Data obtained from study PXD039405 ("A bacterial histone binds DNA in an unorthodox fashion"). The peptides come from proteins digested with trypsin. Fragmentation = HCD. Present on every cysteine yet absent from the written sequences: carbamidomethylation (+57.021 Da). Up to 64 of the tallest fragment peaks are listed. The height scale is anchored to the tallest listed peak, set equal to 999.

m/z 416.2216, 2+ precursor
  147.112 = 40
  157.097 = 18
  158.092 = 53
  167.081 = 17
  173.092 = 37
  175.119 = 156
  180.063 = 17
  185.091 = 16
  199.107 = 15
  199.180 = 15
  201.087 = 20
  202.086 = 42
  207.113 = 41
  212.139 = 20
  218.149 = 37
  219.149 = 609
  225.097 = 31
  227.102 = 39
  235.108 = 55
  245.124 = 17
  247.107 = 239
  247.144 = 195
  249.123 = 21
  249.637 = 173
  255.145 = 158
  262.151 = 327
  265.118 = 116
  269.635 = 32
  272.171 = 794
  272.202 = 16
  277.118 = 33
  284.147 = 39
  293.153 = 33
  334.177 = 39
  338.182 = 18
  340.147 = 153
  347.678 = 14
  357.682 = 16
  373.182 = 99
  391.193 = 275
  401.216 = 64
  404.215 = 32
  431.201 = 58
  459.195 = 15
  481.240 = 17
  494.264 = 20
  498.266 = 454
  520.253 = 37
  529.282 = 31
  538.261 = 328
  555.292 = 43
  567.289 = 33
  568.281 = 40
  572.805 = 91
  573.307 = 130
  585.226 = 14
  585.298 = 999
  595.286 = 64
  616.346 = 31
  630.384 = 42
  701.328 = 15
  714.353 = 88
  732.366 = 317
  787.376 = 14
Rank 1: VFSPEPR
Match probability: 0.99
Other candidates: n/a
Chemical formula: C38H58N10O11; Precursor error: -0.0 ppm; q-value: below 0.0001; Neutral mass: 830.429 Da; Order not shown by the fragments: none
Ion assignments:
  585.298 y5
  272.171 y2
  219.149 a2
  498.266 y4
  732.366 y6
  247.144 b2
  249.637 y4++
  255.145 y2-NH3
  175.119 y1
  714.353 y6-H2O
  401.216 y3
  235.108 internal-FS
  158.092 y1-NH3
  207.113 internal-FS-CO
  284.147 y5-H2O++
  227.102 internal-PE
  334.177 b3
  293.153 y5++
  567.289 y5-H2O
  157.097 internal-SP-CO
  481.240 y4-NH3
  167.081 internal-SP-H2O
  185.091 internal-SP
  357.682 y6-H2O++
  199.107 internal-PE-CO